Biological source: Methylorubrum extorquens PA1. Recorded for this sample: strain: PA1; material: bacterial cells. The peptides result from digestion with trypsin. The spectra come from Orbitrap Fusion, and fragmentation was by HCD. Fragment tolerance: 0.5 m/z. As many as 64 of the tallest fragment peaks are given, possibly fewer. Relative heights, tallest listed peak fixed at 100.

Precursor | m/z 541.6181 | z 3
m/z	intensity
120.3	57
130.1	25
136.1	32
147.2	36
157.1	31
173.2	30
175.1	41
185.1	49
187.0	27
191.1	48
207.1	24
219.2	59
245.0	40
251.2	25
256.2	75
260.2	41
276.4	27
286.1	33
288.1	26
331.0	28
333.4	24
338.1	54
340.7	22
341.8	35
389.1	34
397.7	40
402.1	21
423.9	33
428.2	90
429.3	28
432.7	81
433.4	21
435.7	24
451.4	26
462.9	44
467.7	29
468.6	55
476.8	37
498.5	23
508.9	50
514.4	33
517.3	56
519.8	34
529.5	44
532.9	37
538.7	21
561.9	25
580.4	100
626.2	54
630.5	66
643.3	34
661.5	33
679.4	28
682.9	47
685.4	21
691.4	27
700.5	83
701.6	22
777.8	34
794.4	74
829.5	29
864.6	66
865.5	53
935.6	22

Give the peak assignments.
147.2 y1+ +K | 260.2 y2+ +L | 428.2 y4+ +PA | 529.5 y5+ +T | 700.5 y7+ +GN | 829.5 y8+ +E | 338.1 b3+ +TVH | 451.4 b4+ +L | 580.4 b5+ +E | 679.4 b6+ +V | 340.7 b6++ | 794.4 b7+ +D | 397.7 b7++ | 130.1 y1-NH3+ | 173.2 a2+ | 643.3 y6+ or y12++ | 429.3 y4+ isotope | 701.6 y7+ isotope

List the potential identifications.
TVHLEVDEGNTPALK
ID confidence: very strong
Alternative assignments: none

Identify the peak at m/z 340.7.
Peak at m/z 340.7, assigned b6++: the first 6 residues (TVHLEV), charge 2+.

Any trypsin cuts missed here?
None were missed.

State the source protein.
GNAT family N-acetyltransferase (KEC54_17675, A0AAX3WDU8), residues 124 to 138 (other genes whose proteins hold it: 1).

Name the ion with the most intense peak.
The identity of the m/z 580.4 peak is b5+: the first 5 residues (TVHLE), charge 1+.